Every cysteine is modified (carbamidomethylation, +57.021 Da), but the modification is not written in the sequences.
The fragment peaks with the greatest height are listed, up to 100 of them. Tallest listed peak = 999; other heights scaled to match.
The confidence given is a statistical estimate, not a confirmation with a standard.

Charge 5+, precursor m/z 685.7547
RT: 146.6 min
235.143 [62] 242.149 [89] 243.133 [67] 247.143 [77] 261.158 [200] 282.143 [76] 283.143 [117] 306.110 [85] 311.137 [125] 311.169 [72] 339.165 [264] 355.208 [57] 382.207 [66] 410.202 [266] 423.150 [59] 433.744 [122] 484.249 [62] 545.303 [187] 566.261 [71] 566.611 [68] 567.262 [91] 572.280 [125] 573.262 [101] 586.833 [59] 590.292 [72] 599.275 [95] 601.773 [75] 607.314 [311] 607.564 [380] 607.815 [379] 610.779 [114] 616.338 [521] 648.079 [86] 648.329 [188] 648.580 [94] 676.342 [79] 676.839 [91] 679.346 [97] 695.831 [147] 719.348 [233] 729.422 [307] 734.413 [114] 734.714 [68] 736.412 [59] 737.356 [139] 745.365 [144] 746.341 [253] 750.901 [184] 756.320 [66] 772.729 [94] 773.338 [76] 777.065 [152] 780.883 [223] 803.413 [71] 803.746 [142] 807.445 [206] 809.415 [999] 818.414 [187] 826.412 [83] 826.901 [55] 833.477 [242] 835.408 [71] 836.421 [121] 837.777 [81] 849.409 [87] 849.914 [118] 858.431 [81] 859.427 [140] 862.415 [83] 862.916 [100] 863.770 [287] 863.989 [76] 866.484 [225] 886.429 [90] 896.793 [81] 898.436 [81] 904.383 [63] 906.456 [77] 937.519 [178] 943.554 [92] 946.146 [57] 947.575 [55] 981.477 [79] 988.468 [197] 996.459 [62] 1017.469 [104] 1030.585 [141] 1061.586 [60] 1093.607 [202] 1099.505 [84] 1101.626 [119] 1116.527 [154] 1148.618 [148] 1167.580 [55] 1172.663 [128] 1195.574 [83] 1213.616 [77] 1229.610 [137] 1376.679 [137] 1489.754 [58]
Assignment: QLGGAYFVYPGASHNRFEHSIGVAHLAGELAR - 0.90
Intensity explained: 37%; Bonds covered: 12 of 31; Observed mass: 3423.737 Da; Order taken from the database: Q1-L2, G3-Y6, G11-I21, G22-V23, G28-R32
Fragment ions:
- b2, 242.15
- b3-NH3, 282.14
- b4-NH3, 339.17
- b5-NH3, 410.20
- y8 2+, 433.74
- y5, 545.30
- b6-H2O, 572.28
- b6-NH3, 573.26
- b6, 590.29
- y6, 616.34
- b7-H2O, 719.35
- y7, 729.42
- b7, 737.36
- y22 3+, 777.07
- y23 3+, 809.42
- b8-H2O, 818.41
- b8, 836.42
- y24 3+, 863.77
- y8, 866.48
- y25 3+, 896.79
- y9, 937.52
- b9-H2O, 981.48
- y11, 1093.61
- y23 2+, 1213.62
Probable second peptide in the scan: LIDNDMALMLLEAQAASGGIVDLNKK (4+), giving b8 886.43, y9 943.55, b9 1017.47, y10 1030.59, y11 1101.63, y12 1172.66

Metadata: The sample under study is from Sparus aurata. The sample: material: skin mucus; treatment: hypoxia. The protease used was trypsin. The instrument was Q Exactive.